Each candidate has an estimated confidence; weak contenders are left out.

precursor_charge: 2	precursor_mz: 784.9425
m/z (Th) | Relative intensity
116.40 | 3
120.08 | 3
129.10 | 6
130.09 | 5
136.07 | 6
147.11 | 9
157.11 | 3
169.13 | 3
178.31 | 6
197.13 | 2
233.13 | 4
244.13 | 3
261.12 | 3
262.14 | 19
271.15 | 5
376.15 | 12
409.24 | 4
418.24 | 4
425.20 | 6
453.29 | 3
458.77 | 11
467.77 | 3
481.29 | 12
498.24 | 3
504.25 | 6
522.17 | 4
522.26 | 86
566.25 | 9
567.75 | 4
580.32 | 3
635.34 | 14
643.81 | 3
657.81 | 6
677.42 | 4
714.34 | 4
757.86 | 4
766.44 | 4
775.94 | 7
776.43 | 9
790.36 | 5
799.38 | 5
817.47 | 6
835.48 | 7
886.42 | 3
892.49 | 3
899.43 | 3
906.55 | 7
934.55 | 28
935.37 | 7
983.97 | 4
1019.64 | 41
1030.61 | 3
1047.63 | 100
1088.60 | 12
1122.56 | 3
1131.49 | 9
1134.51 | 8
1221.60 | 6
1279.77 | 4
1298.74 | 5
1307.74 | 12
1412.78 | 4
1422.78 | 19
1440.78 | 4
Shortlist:
1) RNPLPVGTVLPYDK - secure, 99%
Chemical formula: C72H117N19O20
Calculated monoisotopic mass: 1567.8722 Da
Error: -1.1 ppm
Explained intensity: 80%
Bonds covered: 10 of 13
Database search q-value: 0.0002
Observed mass: 1567.870 Da
Peak assignments:
m/z 129.10: y1-H2O
m/z 130.09: y1-NH3
m/z 136.07: immonium Y
m/z 147.11: y1
m/z 169.13: PV-CO internal
m/z 197.13: PV internal
m/z 233.13: PY-CO internal
m/z 244.13: y2-H2O
m/z 261.12: PY internal
m/z 262.14: y2
m/z 271.15: b2
m/z 376.15: PYD internal
m/z 409.24: b8-H2O++
m/z 418.24: b8++
m/z 425.20: y3
m/z 453.29: a4
m/z 458.77: b9-H2O++
m/z 467.77: b9++
m/z 481.29: b4
m/z 504.25: y4-H2O
m/z 522.26: y4
m/z 635.34: y5
m/z 677.42: b6
m/z 775.94: prec-H2O++
m/z 776.43: prec-NH3++
m/z 817.47: b8-H2O
m/z 835.48: b8
m/z 892.49: y8
m/z 906.55: a9
m/z 934.55: b9
m/z 1019.64: a10
m/z 1030.61: b10-NH3
m/z 1047.63: b10
m/z 1088.60: y10
m/z 1298.74: y12
m/z 1307.74: b12
m/z 1412.78: y13
m/z 1422.78: b13

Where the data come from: Organisms in this study: Yarrowia lipolytica and Rhodotorula toruloides. Sample details: strain: IFO0880; material: cells; method: label-free data-dependent acquisition, Orbitrap Fusion Lumos. Enzymatic digestion was performed using trypsin. Fragmentation = HCD.